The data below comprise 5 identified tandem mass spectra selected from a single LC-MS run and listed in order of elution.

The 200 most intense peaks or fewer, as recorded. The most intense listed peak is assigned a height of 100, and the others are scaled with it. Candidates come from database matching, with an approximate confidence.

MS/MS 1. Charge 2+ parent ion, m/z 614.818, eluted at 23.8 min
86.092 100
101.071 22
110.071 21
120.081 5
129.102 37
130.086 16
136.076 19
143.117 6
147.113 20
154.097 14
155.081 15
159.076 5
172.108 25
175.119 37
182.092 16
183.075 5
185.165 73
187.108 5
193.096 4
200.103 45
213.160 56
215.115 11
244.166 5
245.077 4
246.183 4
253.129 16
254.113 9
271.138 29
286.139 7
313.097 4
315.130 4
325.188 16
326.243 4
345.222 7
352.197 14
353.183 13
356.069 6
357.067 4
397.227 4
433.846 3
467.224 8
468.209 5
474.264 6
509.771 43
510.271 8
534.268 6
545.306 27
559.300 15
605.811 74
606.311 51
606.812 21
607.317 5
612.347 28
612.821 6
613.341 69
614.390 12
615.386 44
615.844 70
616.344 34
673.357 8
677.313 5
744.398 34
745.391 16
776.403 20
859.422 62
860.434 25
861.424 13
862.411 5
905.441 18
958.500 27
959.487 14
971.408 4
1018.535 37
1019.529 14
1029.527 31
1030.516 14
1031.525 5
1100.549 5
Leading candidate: QAAVDAQAEAVR
Certainty: 99%
Formula: C50H85N17O19
Monoisotopic mass: 1227.6208 Da
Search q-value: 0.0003
Annotated peaks:
m/z 101.071: a1+
m/z 172.108: a2+
m/z 175.119: y1+
m/z 182.092: b2-H2O+
m/z 183.075: b2-NH3+
m/z 200.103: b2+
m/z 253.129: b3-H2O+
m/z 254.113: b3-NH3+
m/z 271.138: b3+
m/z 286.139: int(AVD)
m/z 315.130: int(DAQ)
m/z 345.222: y3+
m/z 352.197: b4-H2O+
m/z 353.183: b4-NH3+
m/z 467.224: b5-H2O+
m/z 468.209: b5-NH3+
m/z 474.264: y4+
m/z 545.306: y5+
m/z 605.811: precursor-H2O++
m/z 606.311: precursor-H2O++ isotope
m/z 606.812: precursor-H2O++ 2nd isotope
m/z 607.317: precursor-H2O++ 3rd isotope
m/z 673.357: y6+
m/z 744.398: y7+
m/z 859.422: y8+
m/z 958.500: y9+
m/z 1029.527: y10+
m/z 1100.549: y11+

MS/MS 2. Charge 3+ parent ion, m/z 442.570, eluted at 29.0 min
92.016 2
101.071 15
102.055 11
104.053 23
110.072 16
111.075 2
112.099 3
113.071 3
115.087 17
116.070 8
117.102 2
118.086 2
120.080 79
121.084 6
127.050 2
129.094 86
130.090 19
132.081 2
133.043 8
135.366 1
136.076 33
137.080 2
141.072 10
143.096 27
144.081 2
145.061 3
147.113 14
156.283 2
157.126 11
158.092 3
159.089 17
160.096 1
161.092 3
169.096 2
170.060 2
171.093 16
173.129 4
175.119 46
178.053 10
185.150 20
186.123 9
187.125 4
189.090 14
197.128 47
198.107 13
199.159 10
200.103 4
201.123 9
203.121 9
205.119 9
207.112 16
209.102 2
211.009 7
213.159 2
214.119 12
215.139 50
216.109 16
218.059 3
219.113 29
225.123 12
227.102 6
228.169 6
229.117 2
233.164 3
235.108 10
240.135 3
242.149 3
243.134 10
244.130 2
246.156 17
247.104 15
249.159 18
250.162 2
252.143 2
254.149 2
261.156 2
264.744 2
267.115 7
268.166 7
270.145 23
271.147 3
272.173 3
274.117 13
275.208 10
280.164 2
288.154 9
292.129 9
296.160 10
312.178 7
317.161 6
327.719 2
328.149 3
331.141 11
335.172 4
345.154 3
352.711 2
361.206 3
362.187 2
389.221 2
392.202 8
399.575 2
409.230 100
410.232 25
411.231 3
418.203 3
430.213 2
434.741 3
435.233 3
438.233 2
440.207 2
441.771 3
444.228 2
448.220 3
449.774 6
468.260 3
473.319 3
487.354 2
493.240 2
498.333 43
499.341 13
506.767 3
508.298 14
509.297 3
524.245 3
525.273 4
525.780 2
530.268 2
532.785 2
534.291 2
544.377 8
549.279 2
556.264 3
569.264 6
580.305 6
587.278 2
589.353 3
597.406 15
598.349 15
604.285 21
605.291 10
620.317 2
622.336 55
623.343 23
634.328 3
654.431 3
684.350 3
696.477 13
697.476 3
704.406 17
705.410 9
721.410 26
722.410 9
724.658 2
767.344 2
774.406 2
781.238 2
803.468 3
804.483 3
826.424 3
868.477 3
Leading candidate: ELAGSFVNVPHR
Certainty: 99%
Formula: C59H92N18O17
Monoisotopic mass: 1324.6888 Da
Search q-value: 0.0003
Annotated peaks:
m/z 102.055: a1+
m/z 110.072: H immonium
m/z 111.075: H immonium isotope
m/z 120.080: F immonium
m/z 121.084: F immonium isotope
m/z 158.092: y1-NH3+
m/z 175.119: y1+
m/z 205.119: y3++
m/z 215.139: a2+
m/z 225.123: b2-H2O+
m/z 242.149: int(LAG)
m/z 243.134: b2+
m/z 274.117: int(GSF-H2O)
m/z 292.129: int(GSF)
m/z 296.160: b3-H2O+
m/z 312.178: y2+
m/z 361.206: y6++
m/z 392.202: y3-NH3+
m/z 409.230: y3+
m/z 410.232: y3+ isotope
m/z 434.741: y7++
m/z 448.220: int(SFVN)
m/z 506.767: y9++
m/z 508.298: y4+
m/z 509.297: y4+ isotope
m/z 587.278: b6-H2O+
m/z 622.336: y5+
m/z 623.343: y5+ isotope
m/z 721.410: y6+
m/z 722.410: y6+ isotope
m/z 868.477: y7+

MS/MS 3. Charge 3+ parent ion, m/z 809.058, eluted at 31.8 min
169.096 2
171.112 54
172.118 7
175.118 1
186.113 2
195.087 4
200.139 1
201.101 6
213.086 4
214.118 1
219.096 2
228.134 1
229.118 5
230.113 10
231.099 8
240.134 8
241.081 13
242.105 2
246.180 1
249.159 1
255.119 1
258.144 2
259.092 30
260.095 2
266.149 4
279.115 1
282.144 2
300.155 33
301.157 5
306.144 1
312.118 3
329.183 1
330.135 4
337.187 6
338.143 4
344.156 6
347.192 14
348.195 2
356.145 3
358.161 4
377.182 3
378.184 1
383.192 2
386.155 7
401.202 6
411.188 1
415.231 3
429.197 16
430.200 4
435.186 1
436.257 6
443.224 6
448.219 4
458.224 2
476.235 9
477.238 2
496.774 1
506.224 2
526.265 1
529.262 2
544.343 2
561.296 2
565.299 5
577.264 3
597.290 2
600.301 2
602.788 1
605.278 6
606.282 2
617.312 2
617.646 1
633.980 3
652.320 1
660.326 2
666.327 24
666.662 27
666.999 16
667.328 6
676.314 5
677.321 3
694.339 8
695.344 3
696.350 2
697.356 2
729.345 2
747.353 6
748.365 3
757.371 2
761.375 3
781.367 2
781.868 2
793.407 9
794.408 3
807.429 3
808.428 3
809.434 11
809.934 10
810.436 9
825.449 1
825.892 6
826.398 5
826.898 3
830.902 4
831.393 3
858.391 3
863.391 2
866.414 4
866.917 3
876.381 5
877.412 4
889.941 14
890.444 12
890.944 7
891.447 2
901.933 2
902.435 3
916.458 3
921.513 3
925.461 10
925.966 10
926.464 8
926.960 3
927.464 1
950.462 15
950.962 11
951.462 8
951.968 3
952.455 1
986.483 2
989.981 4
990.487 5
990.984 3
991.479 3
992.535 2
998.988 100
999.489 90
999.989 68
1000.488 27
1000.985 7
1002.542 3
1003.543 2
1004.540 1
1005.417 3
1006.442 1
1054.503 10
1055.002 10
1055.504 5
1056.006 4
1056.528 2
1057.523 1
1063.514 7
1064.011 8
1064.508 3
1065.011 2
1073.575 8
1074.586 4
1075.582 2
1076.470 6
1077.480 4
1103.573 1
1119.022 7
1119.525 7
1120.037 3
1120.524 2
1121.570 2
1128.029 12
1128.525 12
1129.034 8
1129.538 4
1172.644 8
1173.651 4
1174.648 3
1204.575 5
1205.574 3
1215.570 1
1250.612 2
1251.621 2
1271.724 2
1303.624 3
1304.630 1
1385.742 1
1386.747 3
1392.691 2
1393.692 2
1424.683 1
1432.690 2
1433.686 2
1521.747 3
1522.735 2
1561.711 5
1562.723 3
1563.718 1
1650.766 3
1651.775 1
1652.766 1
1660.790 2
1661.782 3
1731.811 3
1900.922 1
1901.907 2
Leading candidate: AVEEPPAAVEEVKAEEAAEEKAE
Certainty: 99%
Formula: C103H165N25O42
Monoisotopic mass: 2424.1544 Da
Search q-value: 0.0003
Annotated peaks:
m/z 169.096: int(PA)
m/z 171.112: b2+
m/z 172.118: b2+ isotope
m/z 200.139: int(KA)
m/z 219.096: y2+
m/z 229.118: int(VE)
m/z 231.099: int(EE-CO)
m/z 240.134: int(PAA)
m/z 241.081: int(EE-H2O)
m/z 258.144: int(EK)
m/z 259.092: int(EE)
m/z 260.095: int(EE) isotope
m/z 266.149: int(PPA)
m/z 282.144: b3-H2O+
m/z 300.155: b3+
m/z 301.157: b3+ isotope
m/z 329.183: y3-H2O+
m/z 337.187: int(PPAA)
m/z 347.192: y3+
m/z 348.195: y3+ isotope
m/z 356.145: int(EEP)
m/z 358.161: int(VEE)
m/z 401.202: a4+
m/z 411.188: b4-H2O+
m/z 429.197: b4+
m/z 430.200: b4+ isotope
m/z 436.257: int(PPAAV)
m/z 458.224: y4-H2O+
m/z 476.235: y4+
m/z 477.238: y4+ isotope
m/z 565.299: int(PPAAVE)
m/z 597.290: int(PAAVEE)
m/z 602.788: y11++
m/z 605.278: y5+
m/z 606.282: y5+ isotope
m/z 652.320: y12++
m/z 676.314: y6+
m/z 677.321: y6+ isotope
m/z 694.339: b7+
m/z 695.344: b7+ isotope
m/z 696.350: b7+ 2nd isotope
m/z 729.345: y7-H2O+
m/z 747.353: y7+
m/z 781.367: y14++
m/z 781.868: y14++ isotope
m/z 830.902: y15++
m/z 831.393: b16-NH3++
m/z 858.391: y8-H2O+
m/z 866.414: y16++
m/z 866.917: y16++ isotope
m/z 876.381: y8+
m/z 901.933: y17++
m/z 902.435: b18-NH3++
m/z 950.462: y18++
m/z 950.962: y18++ isotope
m/z 951.462: y18++ 2nd isotope
m/z 951.968: y18++ 3rd isotope
m/z 989.981: y19-H2O++
m/z 990.487: y19-H2O++ isotope
m/z 990.984: y19-H2O++ 2nd isotope
m/z 991.479: y19-H2O++ 3rd isotope
m/z 998.988: y19++
m/z 999.489: y19++ isotope
m/z 999.989: y19++ 2nd isotope
m/z 1000.488: y19++ 3rd isotope
m/z 1054.503: y20-H2O++
m/z 1055.002: y20-H2O++ isotope
m/z 1055.504: y20-H2O++ 2nd isotope
m/z 1056.006: y20-H2O++ 3rd isotope
m/z 1063.514: y20++
m/z 1064.011: y20++ isotope
m/z 1064.508: y20++ 2nd isotope
m/z 1065.011: y20++ 3rd isotope
m/z 1076.470: y10+
m/z 1077.480: y10+ isotope
m/z 1119.022: y21-H2O++
m/z 1119.525: y21-H2O++ isotope
m/z 1128.029: y21++
m/z 1128.525: y21++ isotope
m/z 1129.034: y21++ 2nd isotope
m/z 1129.538: y21++ 3rd isotope
m/z 1204.575: y11+
m/z 1205.574: y11+ isotope
m/z 1303.624: y12+
m/z 1304.630: y12+ isotope
m/z 1432.690: y13+
m/z 1433.686: y13+ isotope
m/z 1561.711: y14+
m/z 1562.723: y14+ isotope
m/z 1563.718: y14+ 2nd isotope
m/z 1660.790: y15+
m/z 1661.782: b16-NH3+
m/z 1731.811: y16+

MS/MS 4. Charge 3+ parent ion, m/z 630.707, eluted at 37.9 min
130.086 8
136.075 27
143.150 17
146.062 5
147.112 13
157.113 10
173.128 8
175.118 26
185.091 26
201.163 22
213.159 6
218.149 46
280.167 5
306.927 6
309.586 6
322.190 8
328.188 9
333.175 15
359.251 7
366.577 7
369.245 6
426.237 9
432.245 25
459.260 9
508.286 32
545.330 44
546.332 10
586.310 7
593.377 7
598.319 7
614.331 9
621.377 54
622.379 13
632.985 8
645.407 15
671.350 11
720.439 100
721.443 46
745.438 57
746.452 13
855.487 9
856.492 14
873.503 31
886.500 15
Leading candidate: SVLHALVPSLQTVLVDAK
Certainty: 99%
Formula: C86H148N22O25
Monoisotopic mass: 1889.0986 Da
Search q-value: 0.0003
Annotated peaks:
m/z 130.086: y1-NH3+
m/z 147.112: y1+
m/z 185.091: int(PS)
m/z 213.159: int(VL)
m/z 218.149: y2+
m/z 328.188: int(LVD)
m/z 333.175: y3+
m/z 426.237: int(PSLQ)
m/z 432.245: y4+
m/z 508.286: b5+
m/z 545.330: y5+
m/z 546.332: y5+ isotope
m/z 593.377: a6+
m/z 621.377: b6+
m/z 622.379: b6+ isotope
m/z 720.439: b7+
m/z 721.443: b7+ isotope
m/z 745.438: y7+
m/z 855.487: y8-H2O+
m/z 873.503: y8+
m/z 886.500: b9-H2O+

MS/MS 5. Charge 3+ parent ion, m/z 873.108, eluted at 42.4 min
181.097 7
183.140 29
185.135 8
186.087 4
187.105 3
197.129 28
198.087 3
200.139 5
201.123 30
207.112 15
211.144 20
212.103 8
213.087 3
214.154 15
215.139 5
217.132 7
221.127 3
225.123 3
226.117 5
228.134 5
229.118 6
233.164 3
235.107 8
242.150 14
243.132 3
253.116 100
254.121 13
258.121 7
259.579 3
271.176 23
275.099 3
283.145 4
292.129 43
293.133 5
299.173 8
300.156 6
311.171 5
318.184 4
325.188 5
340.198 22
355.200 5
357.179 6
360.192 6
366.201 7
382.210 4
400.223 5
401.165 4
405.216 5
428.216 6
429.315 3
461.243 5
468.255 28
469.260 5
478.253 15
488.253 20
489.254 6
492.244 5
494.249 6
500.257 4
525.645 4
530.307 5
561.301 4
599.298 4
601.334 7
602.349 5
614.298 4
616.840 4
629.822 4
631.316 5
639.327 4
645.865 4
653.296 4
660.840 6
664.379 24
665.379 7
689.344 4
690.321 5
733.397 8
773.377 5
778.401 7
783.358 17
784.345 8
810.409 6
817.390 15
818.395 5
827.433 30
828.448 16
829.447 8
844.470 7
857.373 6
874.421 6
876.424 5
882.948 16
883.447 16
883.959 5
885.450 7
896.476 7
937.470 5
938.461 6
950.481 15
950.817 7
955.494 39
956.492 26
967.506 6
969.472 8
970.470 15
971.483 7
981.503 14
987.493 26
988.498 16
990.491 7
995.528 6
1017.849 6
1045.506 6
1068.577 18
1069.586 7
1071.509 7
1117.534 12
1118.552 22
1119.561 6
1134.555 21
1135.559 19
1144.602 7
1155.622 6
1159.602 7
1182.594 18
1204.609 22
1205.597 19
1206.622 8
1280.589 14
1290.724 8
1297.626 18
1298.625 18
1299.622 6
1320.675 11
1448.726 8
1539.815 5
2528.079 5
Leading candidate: AGGIEQNFGLFYPNKQPVYQISF
Certainty: 99%
Formula: C124H177N29O34
Monoisotopic mass: 2616.3013 Da
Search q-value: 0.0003
Annotated peaks:
m/z 186.087: b3+
m/z 228.134: int(GGI)
m/z 235.107: y2-H2O+
m/z 253.116: y2+
m/z 254.121: y2+ isotope
m/z 271.176: a4+
m/z 299.173: b4+
m/z 300.156: int(GIE)
m/z 325.188: int(QPV)
m/z 340.198: int(PNK)
m/z 357.179: int(GGIE)
m/z 360.192: int(PVY)
m/z 366.201: y3+
m/z 405.216: int(YQI)
m/z 428.216: b5+
m/z 468.255: int(PNKQ)
m/z 469.260: int(PNKQ) isotope
m/z 488.253: int(QPVY)
m/z 489.254: int(QPVY) isotope
m/z 492.244: int(YQIS)
m/z 601.334: int(PVYQI)
m/z 653.296: b7-NH3+
m/z 660.840: y11++
m/z 664.379: int(PNKQPV)
m/z 665.379: int(PNKQPV) isotope
m/z 810.409: b15-NH3++
m/z 817.390: b8+
m/z 818.395: b8+ isotope
m/z 857.373: b9-NH3+
m/z 882.948: b16++
m/z 883.447: b16++ isotope
m/z 969.472: b10-H2O+
m/z 970.470: b10-NH3+
m/z 981.503: y8+
m/z 987.493: b10+
m/z 988.498: b10+ isotope
m/z 1117.534: b11-NH3+
m/z 1134.555: b11+
m/z 1135.559: b11+ isotope
m/z 1206.622: y10-NH3+
m/z 1280.589: b12-NH3+
m/z 1297.626: b12+
m/z 1298.625: b12+ isotope
m/z 1299.622: b12+ 2nd isotope
m/z 1320.675: y11+

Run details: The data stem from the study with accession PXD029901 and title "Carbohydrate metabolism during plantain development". The sample originates from Musa AAB Group. Fruit pulp proteomes of two plantain banana cultivars were followed from bunch emergence to maturity to study starch and sugar synthesis and breakdown. Five plants per cultivar were sampled repeatedly, one fruit per plant, at successive weeks after bunch emergence (6 to 12 weeks analysed by proteomics), combined with metabolite quantification and flux modelling. The proteins underwent trypsin digestion. MS/MS acquired on Q Exactive.